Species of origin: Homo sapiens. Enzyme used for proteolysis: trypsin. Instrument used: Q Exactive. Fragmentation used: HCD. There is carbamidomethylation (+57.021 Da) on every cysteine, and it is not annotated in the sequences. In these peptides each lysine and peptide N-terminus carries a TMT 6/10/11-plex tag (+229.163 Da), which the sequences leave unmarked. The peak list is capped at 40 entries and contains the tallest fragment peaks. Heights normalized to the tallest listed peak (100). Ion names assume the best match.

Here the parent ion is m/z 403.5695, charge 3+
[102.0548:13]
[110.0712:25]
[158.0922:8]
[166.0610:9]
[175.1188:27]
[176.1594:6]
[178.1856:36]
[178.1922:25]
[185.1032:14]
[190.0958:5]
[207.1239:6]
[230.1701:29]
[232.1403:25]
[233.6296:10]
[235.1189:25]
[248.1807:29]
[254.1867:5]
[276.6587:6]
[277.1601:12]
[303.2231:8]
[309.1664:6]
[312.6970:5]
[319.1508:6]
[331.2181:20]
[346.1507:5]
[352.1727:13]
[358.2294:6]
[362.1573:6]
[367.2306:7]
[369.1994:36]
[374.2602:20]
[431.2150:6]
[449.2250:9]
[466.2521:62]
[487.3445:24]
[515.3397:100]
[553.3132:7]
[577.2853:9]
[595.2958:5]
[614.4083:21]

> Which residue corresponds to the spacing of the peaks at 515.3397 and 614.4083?
Between the peaks lies a gap of 99.0686, matching valine (V), for which the residue mass is 99.0684.

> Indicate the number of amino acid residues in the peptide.
9 amino acid residues.

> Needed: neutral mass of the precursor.
First m/z − 1.00728, then × 3: 1207.687 Da.

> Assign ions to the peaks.
175.12  y1
232.14  y2
369.20  y3
185.10  y3^2+
466.25  y4
233.63  y4^2+
595.30  y5
331.22  b1
515.34  b3
614.41  b4
158.09  y1-NH3
352.17  y3-NH3
449.23  y4-NH3
577.29  y5-H2O
303.22  a1
374.26  a2
487.34  a3
207.12  internal-PH-CO
235.12  internal-PH
102.05  immonium E
110.07  immonium H
230.17  tag ion

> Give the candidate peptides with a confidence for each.
TALVEPHGR
Est. probability: 0.99

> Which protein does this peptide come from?
Serine hydroxymethyltransferase, cytosolic (SHMT1, P34896), residues 129 to 137.